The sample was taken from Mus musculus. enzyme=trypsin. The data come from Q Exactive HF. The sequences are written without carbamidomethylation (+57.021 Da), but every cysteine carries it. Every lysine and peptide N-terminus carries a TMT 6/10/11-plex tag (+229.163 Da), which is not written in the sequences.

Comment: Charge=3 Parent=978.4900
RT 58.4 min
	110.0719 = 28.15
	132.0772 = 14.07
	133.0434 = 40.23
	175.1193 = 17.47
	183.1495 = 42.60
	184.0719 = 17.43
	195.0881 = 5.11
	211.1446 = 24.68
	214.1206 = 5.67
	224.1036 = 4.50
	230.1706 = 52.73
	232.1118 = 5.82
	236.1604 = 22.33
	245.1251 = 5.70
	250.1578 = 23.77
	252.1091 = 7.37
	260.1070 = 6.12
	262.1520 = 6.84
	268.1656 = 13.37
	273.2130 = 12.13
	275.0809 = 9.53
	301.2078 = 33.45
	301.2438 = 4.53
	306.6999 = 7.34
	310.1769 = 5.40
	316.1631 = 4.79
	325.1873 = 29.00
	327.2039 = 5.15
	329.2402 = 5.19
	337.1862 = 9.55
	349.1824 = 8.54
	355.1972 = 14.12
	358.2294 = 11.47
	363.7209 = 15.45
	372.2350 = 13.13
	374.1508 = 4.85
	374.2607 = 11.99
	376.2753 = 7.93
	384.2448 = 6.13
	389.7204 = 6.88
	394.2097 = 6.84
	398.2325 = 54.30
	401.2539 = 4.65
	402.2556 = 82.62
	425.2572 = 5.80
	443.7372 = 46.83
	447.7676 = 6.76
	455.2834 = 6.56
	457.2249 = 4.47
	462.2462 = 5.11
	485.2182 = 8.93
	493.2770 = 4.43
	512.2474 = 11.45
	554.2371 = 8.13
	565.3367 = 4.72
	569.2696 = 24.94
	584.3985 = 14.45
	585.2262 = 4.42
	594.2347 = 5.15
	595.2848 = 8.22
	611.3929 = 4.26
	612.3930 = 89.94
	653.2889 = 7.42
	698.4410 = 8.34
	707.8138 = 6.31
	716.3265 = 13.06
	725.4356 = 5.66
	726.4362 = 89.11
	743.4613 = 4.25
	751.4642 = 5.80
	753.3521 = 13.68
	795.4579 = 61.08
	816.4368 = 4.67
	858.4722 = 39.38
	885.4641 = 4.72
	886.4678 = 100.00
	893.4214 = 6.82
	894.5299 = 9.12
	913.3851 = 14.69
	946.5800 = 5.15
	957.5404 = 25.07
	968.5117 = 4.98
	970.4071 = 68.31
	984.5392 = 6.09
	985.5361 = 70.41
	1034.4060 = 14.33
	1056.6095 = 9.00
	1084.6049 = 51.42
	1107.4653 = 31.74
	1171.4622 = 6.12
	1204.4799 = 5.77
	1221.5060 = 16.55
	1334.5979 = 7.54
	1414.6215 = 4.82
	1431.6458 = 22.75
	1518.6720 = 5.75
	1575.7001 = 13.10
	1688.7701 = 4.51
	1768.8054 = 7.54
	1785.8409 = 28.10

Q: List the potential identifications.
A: ATPLNCVVPLGSPLNHGCGTM(+15.99)YSSR
Match confidence: highly likely, 90%

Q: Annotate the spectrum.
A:
y1+ +R	175.1193
y2+ +S	262.1520
y3+ +S	349.1824
y4+ +Y	512.2474
y9+	1034.4060
y10+ +H	1171.4622
b1+ +A	301.2078
b2+ +T	402.2556
b4+ +PL	612.3930
b5+ +N	726.4362
b6+ +C	886.4678
b7+ +V	985.5361
b8+ +V	1084.6049
y2-NH3+	245.1251
y5-CH4SO+	595.2848
y7-CH4SO+	753.3521
y8-CH4SO+	913.3851
y9-CH4SO+	970.4071
y10-CH4SO+	1107.4653
y11-CH4SO+	1221.5060
y12-CH4SO+	1334.5979
y13-CH4SO+	1431.6458
y14-CH4SO+	1518.6720
y15-CH4SO+	1575.7001
y17-CH4SO+	1785.8409
b2-H2O+	384.2448
b7-NH3+	968.5117
a1+	273.2130
a2+	374.2607
a4+	584.3985
a5+	698.4410
a6+	858.4722
a7+	957.5404
a8+	1056.6095
internal PLG	268.1656
internal GCG	275.0809
internal PLN	325.1873
internal PLGS	355.1972
internal NCV	374.1508
internal PLNH	462.2462
internal PLNC	485.2182
internal PLGSPL	565.3367
Imm-H	110.0719
Imm-C(cam)	133.0434
cleaved tag	230.1706